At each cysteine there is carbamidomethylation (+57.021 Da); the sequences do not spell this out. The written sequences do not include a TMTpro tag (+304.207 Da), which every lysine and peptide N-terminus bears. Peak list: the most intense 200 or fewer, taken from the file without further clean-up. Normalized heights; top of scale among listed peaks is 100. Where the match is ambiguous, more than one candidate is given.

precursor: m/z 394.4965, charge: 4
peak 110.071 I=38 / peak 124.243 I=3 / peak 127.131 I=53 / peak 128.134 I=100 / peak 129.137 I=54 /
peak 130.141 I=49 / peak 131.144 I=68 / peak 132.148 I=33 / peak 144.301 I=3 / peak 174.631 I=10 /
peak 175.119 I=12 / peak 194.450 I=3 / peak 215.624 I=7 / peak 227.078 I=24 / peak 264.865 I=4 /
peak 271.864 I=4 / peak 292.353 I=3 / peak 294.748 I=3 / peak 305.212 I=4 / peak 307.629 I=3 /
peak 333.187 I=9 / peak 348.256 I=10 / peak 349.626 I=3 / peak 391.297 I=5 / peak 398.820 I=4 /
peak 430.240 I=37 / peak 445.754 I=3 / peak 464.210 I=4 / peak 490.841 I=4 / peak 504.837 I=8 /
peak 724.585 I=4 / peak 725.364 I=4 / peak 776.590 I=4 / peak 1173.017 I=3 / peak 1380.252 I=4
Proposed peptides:
1) KIGTHPGTR - almost certain
Mods: only the fixed ones | Calculated monoisotopic mass: 1573.9550 Da | Mass error: +1.2 ppm | Intensity explained: 81% | Measured neutral mass: 1573.957 Da | Order not fixed by the main ion series: K1-I2, G3-T4, G7-T8
Explained peaks: 175.119 -> y1, 333.187 -> y3, 430.240 -> y4, 215.624 -> y4(2+), 725.364 -> y7, 504.837 -> b4(2+), 110.071 -> imm. H, 305.212 -> whole tag, 127.131 -> tag reporter, 128.134 -> tag reporter, 129.137 -> tag reporter, 130.141 -> tag reporter, 131.144 -> tag reporter, 132.148 -> tag reporter

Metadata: Proteolysis: trypsin. Instrument | Orbitrap Exploris 480. Where isotope peaks gave a fragment's charge, it was converted to its singly charged m/z.